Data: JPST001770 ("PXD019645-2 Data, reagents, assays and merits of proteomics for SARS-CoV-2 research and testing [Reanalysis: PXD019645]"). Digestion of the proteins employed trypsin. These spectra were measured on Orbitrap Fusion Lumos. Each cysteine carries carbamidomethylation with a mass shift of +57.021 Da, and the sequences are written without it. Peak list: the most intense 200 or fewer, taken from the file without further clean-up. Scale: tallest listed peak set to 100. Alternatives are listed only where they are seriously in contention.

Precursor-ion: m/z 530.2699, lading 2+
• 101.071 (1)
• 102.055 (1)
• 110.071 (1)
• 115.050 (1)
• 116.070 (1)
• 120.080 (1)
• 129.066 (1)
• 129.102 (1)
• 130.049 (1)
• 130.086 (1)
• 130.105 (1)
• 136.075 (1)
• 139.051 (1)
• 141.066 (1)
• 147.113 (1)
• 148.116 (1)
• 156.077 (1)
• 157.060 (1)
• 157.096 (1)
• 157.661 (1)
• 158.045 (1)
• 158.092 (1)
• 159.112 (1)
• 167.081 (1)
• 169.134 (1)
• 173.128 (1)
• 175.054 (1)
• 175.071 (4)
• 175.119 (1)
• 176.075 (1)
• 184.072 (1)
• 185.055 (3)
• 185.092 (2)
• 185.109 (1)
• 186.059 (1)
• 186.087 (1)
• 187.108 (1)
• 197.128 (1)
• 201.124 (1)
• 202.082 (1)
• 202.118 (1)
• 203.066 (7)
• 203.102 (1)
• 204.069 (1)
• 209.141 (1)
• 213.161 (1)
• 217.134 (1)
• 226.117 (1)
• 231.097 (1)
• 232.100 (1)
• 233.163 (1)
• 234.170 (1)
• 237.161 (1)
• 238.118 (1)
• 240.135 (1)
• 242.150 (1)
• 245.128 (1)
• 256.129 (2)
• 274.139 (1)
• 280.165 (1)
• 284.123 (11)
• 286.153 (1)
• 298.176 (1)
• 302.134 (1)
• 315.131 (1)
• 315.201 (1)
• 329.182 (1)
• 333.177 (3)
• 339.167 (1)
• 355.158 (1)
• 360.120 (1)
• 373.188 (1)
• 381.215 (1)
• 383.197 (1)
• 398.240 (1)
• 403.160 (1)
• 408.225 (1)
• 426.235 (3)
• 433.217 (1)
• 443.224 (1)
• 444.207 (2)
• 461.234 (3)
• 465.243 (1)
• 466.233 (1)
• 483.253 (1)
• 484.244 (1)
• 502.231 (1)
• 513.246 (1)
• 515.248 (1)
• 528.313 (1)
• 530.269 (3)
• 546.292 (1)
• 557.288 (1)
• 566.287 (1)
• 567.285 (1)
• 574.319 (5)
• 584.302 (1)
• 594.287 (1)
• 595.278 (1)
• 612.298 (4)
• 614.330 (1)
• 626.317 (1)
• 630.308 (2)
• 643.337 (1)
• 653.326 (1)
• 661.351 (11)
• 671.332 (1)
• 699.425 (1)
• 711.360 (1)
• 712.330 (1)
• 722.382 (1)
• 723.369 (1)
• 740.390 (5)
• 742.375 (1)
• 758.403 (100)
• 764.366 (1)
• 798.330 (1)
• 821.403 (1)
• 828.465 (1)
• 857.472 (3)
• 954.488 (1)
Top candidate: DSVPSLQGEK - very strong
Modifications: none | Theoretical neutral mass: 1058.5244 Da | Backbone bonds with an ion: 7 of 9 | Neutral mass: 1058.525 Da
Peak identities: imm. Q = 101.071; imm. E = 102.055; y1-H2O = 129.102; y1-NH3 = 130.086; y1-H2O isotope = 130.105; y1 = 147.113; y1 isotope = 148.116; int(PS-CO) = 157.096; int(QG-CO) = 158.092; int(SV-CO) = 159.112; int(PS-H2O) = 167.081; int(VP-CO) = 169.134; int(SL-CO) = 173.128; a2 = 175.071; a2 isotope = 176.075; b2-H2O = 185.055; int(PS) = 185.092; b2-H2O isotope = 186.059; int(QG) = 186.087; int(SV) = 187.108; int(VP) = 197.128; int(SL) = 201.124; b2 = 203.066; b2 isotope = 204.069; int(LQ) = 242.150; a3 = 274.139; int(PSL-H2O) = 280.165; b3-H2O = 284.123; int(PSL) = 298.176; b3 = 302.134; int(QGE) = 315.131; int(SLQ) = 329.182; y3 = 333.177; int(PSLQ) = 426.235; y4-H2O = 443.224; y4-NH3 = 444.207; y4 = 461.234; int(PSLQG) = 483.253; precursor++ = 530.269; y5-NH3 = 557.288; y5 = 574.319; int(PSLQGE) = 612.298; y6-H2O = 643.337; y6 = 661.351; y7-H2O = 740.390; y7 = 758.403; y8 = 857.472